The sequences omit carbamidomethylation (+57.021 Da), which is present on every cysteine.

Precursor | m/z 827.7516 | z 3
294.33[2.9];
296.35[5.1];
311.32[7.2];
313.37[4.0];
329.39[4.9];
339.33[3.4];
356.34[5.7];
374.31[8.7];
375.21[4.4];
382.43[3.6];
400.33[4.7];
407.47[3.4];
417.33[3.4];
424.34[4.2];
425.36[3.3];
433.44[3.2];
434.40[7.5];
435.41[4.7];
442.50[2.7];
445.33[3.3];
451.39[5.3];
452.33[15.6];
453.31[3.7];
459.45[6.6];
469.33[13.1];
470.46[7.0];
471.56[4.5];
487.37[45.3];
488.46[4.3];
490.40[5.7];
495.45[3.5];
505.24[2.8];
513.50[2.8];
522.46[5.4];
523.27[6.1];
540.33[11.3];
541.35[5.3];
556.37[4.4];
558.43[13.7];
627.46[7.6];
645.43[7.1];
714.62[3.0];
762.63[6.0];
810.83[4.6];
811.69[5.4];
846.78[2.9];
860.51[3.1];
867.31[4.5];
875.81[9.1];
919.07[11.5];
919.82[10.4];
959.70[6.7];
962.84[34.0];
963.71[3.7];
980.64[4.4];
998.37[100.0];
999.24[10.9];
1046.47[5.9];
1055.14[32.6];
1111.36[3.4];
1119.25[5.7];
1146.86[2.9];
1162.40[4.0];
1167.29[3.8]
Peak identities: 490.40 -> y4, 811.69 -> y15^2+, 875.81 -> y16^2+ +Q, 919.07 -> y17^2+ +S, 962.84 -> y18^2+ +S, 998.37 -> y19^2+ +A, 374.31 -> b4, 487.37 -> b5 +I, 558.43 -> b6 +A, 645.43 -> b7 +S, 860.51 -> b9 +SQ, 959.70 -> b10 +V, 469.33 -> b5-H2O, 540.33 -> b6-H2O, 627.46 -> b7-H2O, 488.46 -> b5 isotope
Best candidate: ASSQIASSQVTSSAQSDIKDLTEK
Posterior probability: 90%
Cleavages seen: 8 of 23
Protein match: Piwi-like protein Ago3 (AGO3, A9ZSZ2)
Position in protein: 115-138
Protein's organism: Bombyx mori
Observed mass: 2480.233 Da
Order not shown by the fragments: A1-Q4, T11-D20, L21-K24

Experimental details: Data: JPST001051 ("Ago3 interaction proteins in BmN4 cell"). The sample was obtained from Bombyx mori. Sample conditions: strain: BmN4; material: cell lysate; extract: anti-Ago3 immunoprecipitate. Proteolysis: trypsin. The peptide ions were fragmented by CID; the mass spectrometer was LTQ Orbitrap Velos. The fragment scans are low resolution (about ±0.5 m/z).